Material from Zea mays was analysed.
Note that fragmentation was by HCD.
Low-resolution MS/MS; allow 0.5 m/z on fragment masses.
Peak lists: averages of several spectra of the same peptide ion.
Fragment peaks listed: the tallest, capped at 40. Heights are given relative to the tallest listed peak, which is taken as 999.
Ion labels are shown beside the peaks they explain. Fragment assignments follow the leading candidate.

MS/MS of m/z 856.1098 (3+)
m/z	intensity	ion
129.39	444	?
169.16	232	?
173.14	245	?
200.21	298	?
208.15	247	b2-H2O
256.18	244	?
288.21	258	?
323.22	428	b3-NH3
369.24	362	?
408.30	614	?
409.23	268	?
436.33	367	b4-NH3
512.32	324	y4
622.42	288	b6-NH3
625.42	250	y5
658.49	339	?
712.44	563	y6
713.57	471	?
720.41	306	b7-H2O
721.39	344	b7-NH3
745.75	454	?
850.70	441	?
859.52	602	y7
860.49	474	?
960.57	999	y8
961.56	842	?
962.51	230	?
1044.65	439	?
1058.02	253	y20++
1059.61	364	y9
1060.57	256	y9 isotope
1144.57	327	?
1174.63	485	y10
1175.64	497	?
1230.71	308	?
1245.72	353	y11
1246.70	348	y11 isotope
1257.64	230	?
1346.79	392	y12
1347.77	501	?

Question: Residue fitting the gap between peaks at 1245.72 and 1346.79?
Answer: A residue mass of 101.05, that of threonine (T), matches the observed gap of 101.07.

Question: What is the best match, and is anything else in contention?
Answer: QPNIGEVKPSAVTADVTFSISSYR
ID confidence: confident, 99%

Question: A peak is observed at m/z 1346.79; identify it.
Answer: That peak, m/z 1346.79, is y12: the last 12 residues (TADVTFSISSYR), charge 1+.

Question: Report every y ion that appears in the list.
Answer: y4, y5, y6, y7, y8, y9, y10, y11, y12 and y20.

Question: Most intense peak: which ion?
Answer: m/z 960.57 represents y8, namely the last 8 residues (TFSISSYR), charge 1+.